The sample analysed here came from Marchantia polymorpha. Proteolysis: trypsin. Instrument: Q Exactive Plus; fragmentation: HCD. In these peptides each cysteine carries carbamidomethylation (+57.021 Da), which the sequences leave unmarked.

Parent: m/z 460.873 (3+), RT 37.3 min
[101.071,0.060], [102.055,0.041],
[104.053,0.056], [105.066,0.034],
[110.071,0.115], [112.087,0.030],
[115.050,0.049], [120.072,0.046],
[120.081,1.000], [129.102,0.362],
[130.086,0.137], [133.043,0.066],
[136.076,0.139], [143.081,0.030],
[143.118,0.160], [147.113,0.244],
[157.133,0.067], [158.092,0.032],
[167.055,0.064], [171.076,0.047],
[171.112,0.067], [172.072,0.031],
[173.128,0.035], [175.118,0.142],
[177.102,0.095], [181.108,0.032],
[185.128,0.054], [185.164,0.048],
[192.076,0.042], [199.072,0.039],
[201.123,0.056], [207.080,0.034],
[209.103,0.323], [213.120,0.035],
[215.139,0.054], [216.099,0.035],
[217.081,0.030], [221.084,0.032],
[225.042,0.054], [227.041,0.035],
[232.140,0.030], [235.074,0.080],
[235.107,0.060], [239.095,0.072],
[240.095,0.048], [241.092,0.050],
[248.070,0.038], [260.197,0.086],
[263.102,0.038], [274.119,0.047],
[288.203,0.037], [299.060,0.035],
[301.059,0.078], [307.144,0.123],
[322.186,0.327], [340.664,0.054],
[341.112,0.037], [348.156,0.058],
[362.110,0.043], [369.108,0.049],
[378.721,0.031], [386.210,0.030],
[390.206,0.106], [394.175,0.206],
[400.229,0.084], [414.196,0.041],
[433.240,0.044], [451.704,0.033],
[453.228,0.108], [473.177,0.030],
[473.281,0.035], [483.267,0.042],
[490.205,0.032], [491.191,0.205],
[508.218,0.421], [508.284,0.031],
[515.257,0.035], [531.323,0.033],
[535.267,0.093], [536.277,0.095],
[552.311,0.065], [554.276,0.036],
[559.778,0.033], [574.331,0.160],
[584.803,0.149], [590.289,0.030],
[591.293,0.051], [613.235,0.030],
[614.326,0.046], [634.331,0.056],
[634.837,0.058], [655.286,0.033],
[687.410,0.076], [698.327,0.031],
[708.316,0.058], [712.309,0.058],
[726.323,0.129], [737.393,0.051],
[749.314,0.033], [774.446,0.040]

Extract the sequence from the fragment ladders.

The precursor has m/z 460.873 and charge 3+, which gives a neutral mass of 1379.597 Da.

y ions read from the C-terminal end; the starting point is water plus a proton (19.018):
y1 147.113: +128.095 = K
y2 307.144: +160.031 = C(+57.02)
y3 394.175: +87.031 = S
y4 508.218: +114.043 = N
y5 655.286: +147.068 = F
y6 712.309: +57.023 = G
Between the last y ion and the whole peptide (MH+): 668.30 = residues not identified by this step

The b ladder begins at 1.007 (a proton) and is read from the N-terminus:
b2 209.103: +208.096 = a gap that fits A + H (order open)
b3 322.186: +113.083 = L/I
b4 453.228: +131.042 = M
b5 554.276: +101.048 = T
b7 726.323: +172.047 = a gap that fits D + G (order open)

Across the two ladders, b 554.276 to the complement of y 712.309: 115.03 = D

Combined: [gap 208.096]LMTDGFNSCK. These steps give only the mass of each gap. L stands for leucine or isoleucine, which have the same mass.

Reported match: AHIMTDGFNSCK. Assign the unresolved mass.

- AH: calculated 208.096, observed 208.096
Its calculated mass is 1379.596 Da, and the precursor gives 1379.597.

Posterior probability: 0.99
Fragment matches: 104.053 [M immonium], 110.071 [H immonium], 120.081 [F immonium], 129.102 [y1-H2O], 130.086 [y1-NH3], 133.043 [C(cam) immonium], 147.113 [y1], 181.108 [a2], 199.072 [TD-H2O internal], 209.103 [b2], 217.081 [TD internal], 248.070 [SC internal], 307.144 [y2], 322.186 [b3], 362.110 [NSC internal], 394.175 [y3], 453.228 [b4], 490.205 [y4-H2O], 491.191 [y4-NH3], 508.218 [y4], 554.276 [b5], 655.286 [y5], 698.327 [a7], 708.316 [b7-H2O], 712.309 [y6], 726.323 [b7]